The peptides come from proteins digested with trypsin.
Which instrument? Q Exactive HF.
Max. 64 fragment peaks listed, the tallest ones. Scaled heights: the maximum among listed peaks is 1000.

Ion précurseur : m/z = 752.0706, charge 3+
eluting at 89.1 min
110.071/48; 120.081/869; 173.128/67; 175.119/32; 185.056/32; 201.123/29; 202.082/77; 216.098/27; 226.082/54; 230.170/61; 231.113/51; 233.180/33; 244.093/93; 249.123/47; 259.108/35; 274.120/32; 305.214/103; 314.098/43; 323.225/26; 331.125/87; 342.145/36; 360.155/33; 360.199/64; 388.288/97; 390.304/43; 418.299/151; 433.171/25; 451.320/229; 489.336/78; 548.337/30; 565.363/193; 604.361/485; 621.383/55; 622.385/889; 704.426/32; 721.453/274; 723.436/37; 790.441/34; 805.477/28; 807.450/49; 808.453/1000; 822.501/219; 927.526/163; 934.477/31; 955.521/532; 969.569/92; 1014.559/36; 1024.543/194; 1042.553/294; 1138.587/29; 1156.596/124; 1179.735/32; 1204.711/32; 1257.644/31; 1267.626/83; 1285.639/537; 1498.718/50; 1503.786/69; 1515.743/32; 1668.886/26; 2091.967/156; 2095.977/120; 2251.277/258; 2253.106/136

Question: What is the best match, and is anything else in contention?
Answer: [TMTpro]-IADFGFSNEFTVGNK[TMTpro]
Conf.: 99%

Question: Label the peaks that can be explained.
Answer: 120.081 -> Imm-F, 173.128 -> internal TV-28, 201.123 -> internal TV, 202.082 -> internal SN, 216.098 -> internal NE-28, 226.082 -> internal NE-18, 231.113 -> internal FT-18, 244.093 -> internal NE, 249.123 -> internal FT, 305.214 -> whole tag, 331.125 -> internal SNE, 390.304 -> a1, 418.299 -> b1, 451.320 -> y1, 489.336 -> b2, 548.337 -> y2-17, 565.363 -> y2, 604.361 -> b3, 622.385 -> y3, 704.426 -> y4-17, 721.453 -> y4, 790.441 -> b5-18, 805.477 -> y5-17, 808.453 -> b5, 822.501 -> y5, 927.526 -> a6, 955.521 -> b6, 969.569 -> y6, 1014.559 -> a7, 1024.543 -> b7-18, 1042.553 -> b7, 1138.587 -> b8-18, 1156.596 -> b8, 1257.644 -> a9, 1267.626 -> b9-18, 1285.639 -> b9, 1503.786 -> y11, 1515.743 -> b11-18

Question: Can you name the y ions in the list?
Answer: y1, y2, y3, y4, y5, y6 and y11.